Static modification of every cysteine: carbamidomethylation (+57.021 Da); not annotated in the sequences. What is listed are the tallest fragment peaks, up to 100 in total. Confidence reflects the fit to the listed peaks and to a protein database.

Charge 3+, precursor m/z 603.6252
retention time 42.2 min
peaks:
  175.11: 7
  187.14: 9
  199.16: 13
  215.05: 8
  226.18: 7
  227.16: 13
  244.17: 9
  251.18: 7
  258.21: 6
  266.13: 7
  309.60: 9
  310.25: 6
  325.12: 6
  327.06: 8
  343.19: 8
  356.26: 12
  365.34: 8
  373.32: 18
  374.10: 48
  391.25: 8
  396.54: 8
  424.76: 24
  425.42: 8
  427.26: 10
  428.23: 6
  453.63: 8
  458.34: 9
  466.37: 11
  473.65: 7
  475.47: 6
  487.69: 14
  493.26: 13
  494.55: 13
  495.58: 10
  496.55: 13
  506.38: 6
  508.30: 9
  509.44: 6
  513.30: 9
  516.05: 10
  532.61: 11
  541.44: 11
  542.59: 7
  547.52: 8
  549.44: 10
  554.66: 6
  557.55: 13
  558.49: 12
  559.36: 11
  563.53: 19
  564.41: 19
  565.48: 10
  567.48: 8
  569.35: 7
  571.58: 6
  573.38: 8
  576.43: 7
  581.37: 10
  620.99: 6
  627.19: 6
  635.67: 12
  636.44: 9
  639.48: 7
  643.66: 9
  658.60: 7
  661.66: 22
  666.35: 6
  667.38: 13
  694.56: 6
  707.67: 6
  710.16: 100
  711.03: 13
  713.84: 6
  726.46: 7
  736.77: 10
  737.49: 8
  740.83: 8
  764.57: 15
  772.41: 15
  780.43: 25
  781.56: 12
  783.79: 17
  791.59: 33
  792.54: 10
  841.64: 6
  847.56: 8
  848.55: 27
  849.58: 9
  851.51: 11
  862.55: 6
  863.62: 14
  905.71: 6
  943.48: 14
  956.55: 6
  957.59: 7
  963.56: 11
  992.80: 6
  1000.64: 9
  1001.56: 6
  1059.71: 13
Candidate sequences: {"QDM(ox)PPVGGYGPIDYKR": "99%"}
PTMs: oxidation on M3
Chemical formula: C80H121N21O25S
Theoretical neutral mass: 1807.8563 Da
Share of listed intensity explained: 35%
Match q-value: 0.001
Precursor neutral mass: 1807.854 Da
Peak labels:
175.11	y1
226.18	b2-H2O
227.16	b2-NH3
244.17	b2
374.10	b3-NH3
391.25	b3
396.54	y6++
466.37	y3
506.38	y8++
549.44	b11-H2O++
563.53	y10++
581.37	y4
661.66	y12++
666.35	b6-H2O
667.38	b6-NH3
694.56	y5
710.16	y13++
783.79	y14++
791.59	y6
792.54	y6 iso1
848.55	y7
849.58	y7 iso1

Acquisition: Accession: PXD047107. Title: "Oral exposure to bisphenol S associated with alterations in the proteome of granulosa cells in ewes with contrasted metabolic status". Biological source: Ovis aries. Experimental condition: strain: Ile-de-France; material: granulosa cells from preovulatory follicles; fraction: gel band 4. Cleavage enzyme: trypsin. Run on LTQ Orbitrap Velos. The fragment scans are low resolution (about ±0.5 m/z).